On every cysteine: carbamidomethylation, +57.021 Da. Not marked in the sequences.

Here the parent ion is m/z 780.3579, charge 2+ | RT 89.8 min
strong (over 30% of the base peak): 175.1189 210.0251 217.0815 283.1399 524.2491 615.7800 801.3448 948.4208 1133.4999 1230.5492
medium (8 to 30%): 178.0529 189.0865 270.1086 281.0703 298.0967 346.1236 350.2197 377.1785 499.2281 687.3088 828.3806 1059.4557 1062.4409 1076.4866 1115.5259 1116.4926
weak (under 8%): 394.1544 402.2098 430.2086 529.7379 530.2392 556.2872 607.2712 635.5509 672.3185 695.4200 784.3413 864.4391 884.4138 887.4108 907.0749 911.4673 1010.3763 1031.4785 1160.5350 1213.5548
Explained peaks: 175.1189: y(1); 189.0865: a(2); 217.0815: b(2); 283.1399: int(PGQ); 377.1785: y(3); 430.2086: int(PGQF); 524.2491: y(4); 529.7379: y(8)-18^2+; 530.2392: y(8)-18^2+ isotope; 607.2712: y(10)-17^2+; 615.7800: y(10)^2+; 672.3185: y(11)^2+; 687.3088: y(5); 801.3448: y(6); 948.4208: y(7); 1059.4557: y(8)-17; 1076.4866: y(8); 1133.4999: y(9); 1230.5492: y(10)
Proposed sequence: TDLPGQFNYFSDR (99%)
Chemical formula: C70H98N18O23
Mass error: -2.5 ppm
Share of listed intensity explained: 62%
Bond coverage: 10 of 12
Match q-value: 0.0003
Protein: Lipocalin-15 (lcn15, A0A1S3PHD4)
Position in protein: 92-104
Protein's organism: Salmo salar
Measured neutral mass: 1558.701 Da
Stretches of unproven order: T1-D2, S11-D12

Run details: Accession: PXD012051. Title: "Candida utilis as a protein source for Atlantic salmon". The origin of the sample is Salmo salar. Experimental condition: material: blood plasma. Proteins were cut into peptides with trypsin. Mass spectrometer used: Q Exactive.